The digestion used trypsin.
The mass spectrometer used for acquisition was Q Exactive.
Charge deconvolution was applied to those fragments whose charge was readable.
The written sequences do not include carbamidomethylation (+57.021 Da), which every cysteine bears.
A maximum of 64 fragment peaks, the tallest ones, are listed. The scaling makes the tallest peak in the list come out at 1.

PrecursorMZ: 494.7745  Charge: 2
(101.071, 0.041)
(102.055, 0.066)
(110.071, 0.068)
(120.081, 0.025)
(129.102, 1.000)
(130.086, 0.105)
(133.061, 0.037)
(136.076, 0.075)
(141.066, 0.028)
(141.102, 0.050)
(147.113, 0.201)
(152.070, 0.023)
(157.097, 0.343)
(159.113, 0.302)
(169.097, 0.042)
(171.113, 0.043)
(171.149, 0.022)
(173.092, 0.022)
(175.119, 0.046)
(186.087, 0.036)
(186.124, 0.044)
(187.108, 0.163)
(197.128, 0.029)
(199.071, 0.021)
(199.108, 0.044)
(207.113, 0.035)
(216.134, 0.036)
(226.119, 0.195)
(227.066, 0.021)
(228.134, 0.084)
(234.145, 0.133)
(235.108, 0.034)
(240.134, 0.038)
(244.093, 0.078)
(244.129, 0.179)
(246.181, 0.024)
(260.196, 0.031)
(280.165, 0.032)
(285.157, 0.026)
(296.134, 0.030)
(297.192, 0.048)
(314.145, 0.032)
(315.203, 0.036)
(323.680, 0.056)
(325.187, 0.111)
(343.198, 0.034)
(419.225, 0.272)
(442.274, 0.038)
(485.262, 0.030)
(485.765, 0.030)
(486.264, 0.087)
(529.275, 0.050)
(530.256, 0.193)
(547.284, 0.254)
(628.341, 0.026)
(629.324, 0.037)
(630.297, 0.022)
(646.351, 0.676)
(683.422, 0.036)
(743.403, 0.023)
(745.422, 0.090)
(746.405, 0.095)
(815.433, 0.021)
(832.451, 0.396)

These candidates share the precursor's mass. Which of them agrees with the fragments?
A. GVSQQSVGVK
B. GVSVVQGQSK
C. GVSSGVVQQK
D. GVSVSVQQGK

B
Matches (b and y ions) = 6 for A, 11 for B, 5 for C and 9 for D.

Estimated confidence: very high
Peak annotations:
mz,ion
147.113,y1
234.145,y2
419.225,y4
547.284,y5
646.351,y6
323.680,y6²⁺
745.422,y7
832.451,y8
157.097,b2
244.129,b3
343.198,b4
130.086,y1-NH3
529.275,y5-H2O
530.256,y5-NH3
628.341,y6-H2O
629.324,y6-NH3
815.433,y8-NH3
226.119,b3-H2O
325.187,b4-H2O
129.102,a2
216.134,a3
315.203,a4
485.765,p-H2O²⁺
486.264,p-NH3²⁺
159.113,int(VS-CO)
169.097,int(VS-H2O)
186.087,int(QG)
187.108,int(VS)
228.134,int(VQ)
285.157,int(VQG)
314.145,int(QGQ)
101.071,imm Q